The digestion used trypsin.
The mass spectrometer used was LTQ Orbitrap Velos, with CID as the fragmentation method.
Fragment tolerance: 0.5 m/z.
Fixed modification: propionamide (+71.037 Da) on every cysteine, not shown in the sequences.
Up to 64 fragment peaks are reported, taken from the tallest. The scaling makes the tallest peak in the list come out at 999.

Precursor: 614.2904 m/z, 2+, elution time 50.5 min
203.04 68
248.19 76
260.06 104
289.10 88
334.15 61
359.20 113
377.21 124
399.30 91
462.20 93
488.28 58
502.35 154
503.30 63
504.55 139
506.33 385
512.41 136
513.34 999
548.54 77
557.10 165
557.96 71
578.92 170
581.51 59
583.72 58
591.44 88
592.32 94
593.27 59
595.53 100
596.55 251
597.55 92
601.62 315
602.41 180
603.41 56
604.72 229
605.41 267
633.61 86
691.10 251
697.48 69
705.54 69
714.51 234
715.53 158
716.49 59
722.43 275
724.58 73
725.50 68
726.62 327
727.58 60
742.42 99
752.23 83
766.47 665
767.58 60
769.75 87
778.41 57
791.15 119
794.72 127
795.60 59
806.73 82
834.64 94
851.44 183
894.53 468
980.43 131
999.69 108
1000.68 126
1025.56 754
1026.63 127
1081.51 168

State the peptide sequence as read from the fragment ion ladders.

For the precursor at m/z 614.2904 in charge state 2+, the neutral mass is 1226.566 Da.

y ions in order from the C-terminus, measured from water plus a proton (19.018):
y2 248.19: +229.17 = a gap that may be D + N, or K/Q + T (this step gives no order)
y3 377.21: +129.02 = E
y4 506.33: +129.12 = E
y6 766.47: +260.14 = a gap that may be E + M, or F + L/I, or L/I + M(+15.99), or P + Y (this step gives no order)
y7 894.53: +128.06 = K/Q
y8 1025.56: +131.03 = M
Interval from the last y ion to the full peptide (MH+): 202.01 = a gap that may be A + M, or D + S, or T + T (this step gives no order)

We read the b series from the N-terminus, starting from a proton (1.007):
b2 203.04: +202.03 = a gap that may be A + M, or D + S, or T + T (this step gives no order)
b3 334.15: +131.11 = M
b4 462.20: +128.05 = K/Q
b6 722.43: +260.23 = a gap that may be E + M, or F + L/I, or L/I + M(+15.99), or P + Y (this step gives no order)
b7 851.44: +129.01 = E
b8 980.43: +128.99 = E
b9 1081.51: +101.08 = T
MH+ less water exceeds the last b ion by 128.05, corresponding to K/Q

Putting the steps together: {202.03}M(K/Q){260.23}EET(K/Q). This is not a full sequence.

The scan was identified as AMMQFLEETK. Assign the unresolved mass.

Gap 202.03 -> AM (202.078)
Gap 260.23 -> FL (260.152)
Calculated mass 1226.568 Da; observed 1226.566 Da.

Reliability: 99%
Peak assignments: {"203.04": "b2+", "248.19": "y2+", "334.15": "b3+", "359.20": "y3-H2O+", "377.21": "y3+", "462.20": "b4+", "488.28": "y4-H2O+", "506.33": "y4+", "513.34": "y8++", "578.92": "y9++", "592.32": "b5-NH3+", "605.41": "prec-H2O++", "722.43": "b6+", "766.47": "y6+", "767.58": "y6+ iso1", "851.44": "b7+", "894.53": "y7+", "980.43": "b8+", "1025.56": "y8+", "1026.63": "y8+ iso1", "1081.51": "b9+"}